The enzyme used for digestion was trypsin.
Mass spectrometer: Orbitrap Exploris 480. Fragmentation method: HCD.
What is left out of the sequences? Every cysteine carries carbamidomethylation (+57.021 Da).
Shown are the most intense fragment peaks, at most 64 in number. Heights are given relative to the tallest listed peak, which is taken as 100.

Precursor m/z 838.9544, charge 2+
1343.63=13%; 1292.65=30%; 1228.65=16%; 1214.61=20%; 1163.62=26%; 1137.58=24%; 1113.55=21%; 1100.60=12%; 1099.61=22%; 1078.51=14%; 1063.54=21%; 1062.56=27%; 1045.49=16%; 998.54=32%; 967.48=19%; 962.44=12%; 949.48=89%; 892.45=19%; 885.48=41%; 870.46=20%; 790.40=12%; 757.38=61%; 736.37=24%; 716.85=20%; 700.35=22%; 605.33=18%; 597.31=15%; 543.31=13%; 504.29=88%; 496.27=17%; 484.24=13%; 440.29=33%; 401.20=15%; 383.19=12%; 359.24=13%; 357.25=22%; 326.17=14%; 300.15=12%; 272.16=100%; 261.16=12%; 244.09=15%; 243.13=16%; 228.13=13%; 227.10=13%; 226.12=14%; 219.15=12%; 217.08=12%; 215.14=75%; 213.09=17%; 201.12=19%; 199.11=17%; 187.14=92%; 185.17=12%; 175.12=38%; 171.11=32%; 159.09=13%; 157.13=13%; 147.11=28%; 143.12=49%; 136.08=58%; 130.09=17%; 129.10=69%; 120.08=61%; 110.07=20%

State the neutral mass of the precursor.
From (m/z − 1.00728) × 2 we get 1675.894 Da.

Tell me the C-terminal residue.
The residue is lysine (K).

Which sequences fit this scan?
TLGIETLGGVMTPM(ox)IK
Confidence: probable
Runners-up: none

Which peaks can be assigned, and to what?
129.10 -> y1-H2O; 130.09 -> y1-NH3; 147.11 -> y1; 187.14 -> a2; 215.14 -> b2; 228.13 -> int(LGG); 272.16 -> b3; 300.15 -> int(GIE); 401.20 -> int(GIET); 440.29 -> y4-CH4SO; 496.27 -> b5-H2O; 504.29 -> y4; 597.31 -> b6-H2O; 605.33 -> y5; 736.37 -> y6; 885.48 -> y9-CH4SO; 892.45 -> y8; 949.48 -> y9; 1062.56 -> y10; 1099.61 -> y11-CH4SO; 1163.62 -> y11; 1228.65 -> y12-CH4SO; 1292.65 -> y12

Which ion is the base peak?
m/z 272.16: b3, the first 3 residues (TLG), charge 1+.

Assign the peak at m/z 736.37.
m/z 736.37 is identified as y6, representing the last 6 residues (MTPMIK), charge 1+.